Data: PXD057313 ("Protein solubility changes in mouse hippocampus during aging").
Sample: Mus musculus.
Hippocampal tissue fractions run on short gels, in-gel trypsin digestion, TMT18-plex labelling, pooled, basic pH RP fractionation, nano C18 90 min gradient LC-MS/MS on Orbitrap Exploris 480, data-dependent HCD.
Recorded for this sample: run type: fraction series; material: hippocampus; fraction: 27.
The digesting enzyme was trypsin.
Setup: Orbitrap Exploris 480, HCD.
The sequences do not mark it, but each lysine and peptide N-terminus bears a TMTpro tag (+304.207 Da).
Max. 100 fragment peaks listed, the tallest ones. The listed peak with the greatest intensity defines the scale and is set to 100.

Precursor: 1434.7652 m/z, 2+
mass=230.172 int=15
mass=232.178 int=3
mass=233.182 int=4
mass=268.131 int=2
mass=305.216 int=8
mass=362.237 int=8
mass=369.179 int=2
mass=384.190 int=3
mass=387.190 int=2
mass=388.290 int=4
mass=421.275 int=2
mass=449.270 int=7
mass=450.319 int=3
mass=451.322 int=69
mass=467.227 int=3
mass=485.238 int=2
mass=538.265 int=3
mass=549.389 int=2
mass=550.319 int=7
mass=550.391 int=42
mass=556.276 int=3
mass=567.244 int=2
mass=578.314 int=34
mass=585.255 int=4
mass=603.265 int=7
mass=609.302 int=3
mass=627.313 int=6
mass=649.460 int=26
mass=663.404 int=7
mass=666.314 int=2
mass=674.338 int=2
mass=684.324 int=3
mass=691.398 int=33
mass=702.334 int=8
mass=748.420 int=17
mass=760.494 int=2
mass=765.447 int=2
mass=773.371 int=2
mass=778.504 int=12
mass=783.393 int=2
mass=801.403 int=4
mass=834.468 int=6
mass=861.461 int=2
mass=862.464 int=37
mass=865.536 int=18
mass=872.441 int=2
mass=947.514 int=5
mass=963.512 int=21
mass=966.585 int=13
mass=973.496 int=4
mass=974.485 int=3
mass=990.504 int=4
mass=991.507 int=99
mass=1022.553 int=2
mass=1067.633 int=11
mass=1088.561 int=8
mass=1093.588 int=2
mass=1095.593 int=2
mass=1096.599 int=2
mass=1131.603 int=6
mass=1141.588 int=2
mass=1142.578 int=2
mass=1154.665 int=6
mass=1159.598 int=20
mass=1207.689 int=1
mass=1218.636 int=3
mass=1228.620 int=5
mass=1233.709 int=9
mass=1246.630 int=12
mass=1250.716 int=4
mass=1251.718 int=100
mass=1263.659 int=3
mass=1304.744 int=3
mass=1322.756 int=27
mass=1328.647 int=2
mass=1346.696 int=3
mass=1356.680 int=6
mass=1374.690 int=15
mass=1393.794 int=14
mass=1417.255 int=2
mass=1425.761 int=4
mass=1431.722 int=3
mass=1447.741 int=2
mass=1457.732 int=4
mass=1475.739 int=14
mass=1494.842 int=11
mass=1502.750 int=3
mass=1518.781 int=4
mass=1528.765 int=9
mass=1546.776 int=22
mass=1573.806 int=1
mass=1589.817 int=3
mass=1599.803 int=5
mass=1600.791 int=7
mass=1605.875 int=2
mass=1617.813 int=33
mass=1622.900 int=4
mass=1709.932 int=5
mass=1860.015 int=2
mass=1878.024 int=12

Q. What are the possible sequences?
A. GSELGNEPASQTAAPSTTSEVVK [99%]

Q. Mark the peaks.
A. tag ion (305.216), b(1) (362.237), internal-PASQ (384.190), internal-SELG (387.190), a(2) (421.275), b(2) (449.270), y(1) (451.322), internal-PASQT (485.238), a(3) (550.319), y(2) (550.391), internal-PASQTA (556.276), b(3) (578.314), internal-PSTTSE (603.265), y(3) (649.460), a(4) (663.404), b(4) (691.398), b(5) (748.420), y(4)-H2O (760.494), y(4) (778.504), a(6) (834.468), b(6) (862.464), y(5) (865.536), a(7) (963.512), y(6) (966.585), b(7)-H2O (973.496), b(7)-NH3 (974.485), b(7) (991.507), y(7) (1067.633), b(8) (1088.561), a(9) (1131.603), b(9)-H2O (1141.588), b(9)-NH3 (1142.578), y(8) (1154.665), b(9) (1159.598), a(10) (1218.636), b(10)-H2O (1228.620), y(9)-H2O (1233.709), b(10) (1246.630), y(9) (1251.718), y(10)-H2O (1304.744), y(10) (1322.756), a(11) (1346.696), b(11)-H2O (1356.680), b(11) (1374.690), y(11) (1393.794), p-H2O 2+ (1425.761), a(12) (1447.741), b(12)-H2O (1457.732), b(12) (1475.739), y(12) (1494.842), a(13) (1518.781), b(13)-H2O (1528.765), b(13) (1546.776), a(14) (1589.817), b(14)-H2O (1599.803), b(14)-NH3 (1600.791), y(13)-NH3 (1605.875), b(14) (1617.813), y(13) (1622.900), y(14) (1709.932), y(16)-H2O (1860.015), y(16) (1878.024)

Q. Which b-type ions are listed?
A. b1, b2, b3, b4, b5, b6, b7, b8, b9, b10, b11, b12, b13 and b14.

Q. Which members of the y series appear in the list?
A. y1, y2, y3, y4, y5, y6, y7, y8, y9, y10, y11, y12, y13, y14 and y16.

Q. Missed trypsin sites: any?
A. No, none.